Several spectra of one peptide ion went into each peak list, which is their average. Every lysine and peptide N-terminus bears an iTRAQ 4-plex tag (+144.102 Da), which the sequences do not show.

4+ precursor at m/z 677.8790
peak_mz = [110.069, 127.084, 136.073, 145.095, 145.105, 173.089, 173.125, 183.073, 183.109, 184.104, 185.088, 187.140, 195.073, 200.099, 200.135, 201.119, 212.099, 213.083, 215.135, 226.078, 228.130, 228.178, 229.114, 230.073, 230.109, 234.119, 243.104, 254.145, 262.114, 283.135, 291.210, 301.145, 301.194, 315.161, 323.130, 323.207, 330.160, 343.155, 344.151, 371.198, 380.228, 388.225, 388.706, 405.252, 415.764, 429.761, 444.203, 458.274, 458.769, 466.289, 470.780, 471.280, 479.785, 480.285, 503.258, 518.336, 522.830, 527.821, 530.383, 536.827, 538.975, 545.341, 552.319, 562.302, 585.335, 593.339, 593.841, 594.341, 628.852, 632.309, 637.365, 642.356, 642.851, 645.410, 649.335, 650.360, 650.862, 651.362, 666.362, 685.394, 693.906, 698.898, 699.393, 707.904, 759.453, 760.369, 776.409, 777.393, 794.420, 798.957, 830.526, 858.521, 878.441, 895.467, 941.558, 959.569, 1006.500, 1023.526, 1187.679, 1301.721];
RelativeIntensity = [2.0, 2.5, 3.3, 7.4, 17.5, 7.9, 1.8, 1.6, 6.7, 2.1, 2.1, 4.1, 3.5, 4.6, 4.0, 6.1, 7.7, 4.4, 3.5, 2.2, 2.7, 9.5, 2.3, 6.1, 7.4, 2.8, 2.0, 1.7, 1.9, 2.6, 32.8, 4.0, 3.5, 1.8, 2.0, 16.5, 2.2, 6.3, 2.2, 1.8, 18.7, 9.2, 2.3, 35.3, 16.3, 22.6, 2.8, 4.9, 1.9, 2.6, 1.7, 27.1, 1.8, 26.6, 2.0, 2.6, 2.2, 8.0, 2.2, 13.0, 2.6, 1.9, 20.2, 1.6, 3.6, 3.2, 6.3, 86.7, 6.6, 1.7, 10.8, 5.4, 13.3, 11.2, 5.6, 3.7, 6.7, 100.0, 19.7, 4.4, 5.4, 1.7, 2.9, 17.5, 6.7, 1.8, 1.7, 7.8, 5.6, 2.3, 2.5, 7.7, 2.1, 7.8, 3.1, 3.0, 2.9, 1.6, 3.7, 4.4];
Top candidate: LKDNVTLDNIVTAQTQNFNK
Confidence: secure
Other candidates: n/a
Mods: only the fixed ones
Share of listed intensity explained: 83%
Annotation: int TA-CO at 145.095, intact tag at 145.105, int TA at 173.089, int VT-CO at 173.125, int VT-H2O at 183.109, int TL-CO at 187.140, int AQ at 200.099, int NI-CO at 200.135, int VT at 201.119, int QT-H2O at 212.099, int TL at 215.135, int NI at 228.130, int LD at 229.114, int DN at 230.073, int QT at 230.109, int NF-CO at 234.119, int QN at 243.104, int NF at 262.114, int TAQ-H2O at 283.135, y1 at 291.210, int TAQ at 301.145, int NVT at 315.161, b3++ at 323.207, int TLD at 330.160, int LDN at 343.155, int TQN at 344.151, b4++ at 380.228, y2-NH3 at 388.225, y2 at 405.252, b5++ at 429.761, int TLDN at 444.203, b6-H2O++ at 471.280, b6++ at 480.285, y7-H2O++ at 503.258, b7-H2O++ at 527.821, b2 at 530.383, b7++ at 536.827, y3 at 552.319, b8-H2O++ at 585.335, b8++ at 594.341, b9-H2O++ at 642.356, b9-NH3++ at 642.851, b3 at 645.410, y4-NH3 at 649.335, b9++ at 651.362, y4 at 666.362, b10-H2O++ at 698.898, b10-NH3++ at 699.393, b10++ at 707.904, b4 at 759.453, y5-NH3 at 777.393, y5 at 794.420, b12-H2O++ at 798.957, a5 at 830.526, b5 at 858.521, y6-NH3 at 878.441, y6 at 895.467, b6-H2O at 941.558, b6 at 959.569, y7-NH3 at 1006.500, y7 at 1023.526, b8 at 1187.679, b9 at 1301.721

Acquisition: The analysed material came from Plasmodium falciparum. These are HCD spectra.